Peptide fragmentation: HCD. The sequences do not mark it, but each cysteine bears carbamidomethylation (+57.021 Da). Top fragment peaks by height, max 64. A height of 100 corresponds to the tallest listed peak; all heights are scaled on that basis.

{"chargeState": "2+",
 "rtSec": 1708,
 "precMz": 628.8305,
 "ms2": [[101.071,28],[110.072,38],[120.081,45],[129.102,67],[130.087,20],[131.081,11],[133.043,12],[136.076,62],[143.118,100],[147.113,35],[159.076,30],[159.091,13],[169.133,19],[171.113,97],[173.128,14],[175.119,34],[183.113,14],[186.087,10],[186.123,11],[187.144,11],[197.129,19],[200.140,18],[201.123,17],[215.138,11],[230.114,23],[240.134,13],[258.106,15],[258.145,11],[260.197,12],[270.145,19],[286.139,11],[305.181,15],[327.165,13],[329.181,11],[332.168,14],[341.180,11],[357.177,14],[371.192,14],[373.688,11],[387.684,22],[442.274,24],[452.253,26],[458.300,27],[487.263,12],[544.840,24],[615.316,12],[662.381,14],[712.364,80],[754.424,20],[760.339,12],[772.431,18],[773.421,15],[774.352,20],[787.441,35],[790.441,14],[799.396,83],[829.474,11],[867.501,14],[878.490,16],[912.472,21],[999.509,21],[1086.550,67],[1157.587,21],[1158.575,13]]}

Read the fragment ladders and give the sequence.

At charge 2+, a precursor m/z of 628.8305 gives a neutral mass of 1255.646 Da.

From a start of water plus a proton (19.018), the y ions read from the C-terminal end:
y1 147.113: +128.095 = K
y3 305.181: +158.068 = tentatively A + S, or G + T, order unknown
y4 452.253: +147.072 = F
y5 615.316: +163.063 = Y
y6 712.364: +97.048 = P
y7 799.396: +87.032 = S
y8 912.472: +113.076 = L/I
y9 999.509: +87.037 = S
y10 1086.550: +87.041 = S
y11 1157.587: +71.037 = A
MH+ exceeds the last y ion by 99.07, corresponding to V

b series, read from the N-terminus, beginning at a proton (1.007):
b2 171.113: +170.106 = tentatively A + V, or G + L/I, order unknown
b3 258.145: +87.032 = S

Together the steps give VASSLSPYF{158.068}K, with each open stretch written as its mass. Each L may be isoleucine.

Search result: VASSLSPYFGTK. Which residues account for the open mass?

Gap 158.068 -> GT (158.069)
Whole peptide: calculated 1255.645 Da, measured 1255.646.

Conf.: 99%
Fragment ions:
  120.08 Imm-F
  129.10 y1-H2O
  130.09 y1-NH3
  131.08 internal-AS-CO
  136.08 Imm-Y
  143.12 a2
  147.11 y1
  159.08 internal-AS
  171.11 b2
  173.13 internal-SL-CO
  183.11 internal-SL-H2O
  201.12 internal-SL
  240.13 b3-H2O
  258.15 b3
  305.18 y3
  327.17 b4-H2O
  452.25 y4
  615.32 y5
  712.36 y6
  799.40 y7
  912.47 y8
  999.51 y9
  1086.55 y10
  1157.59 y11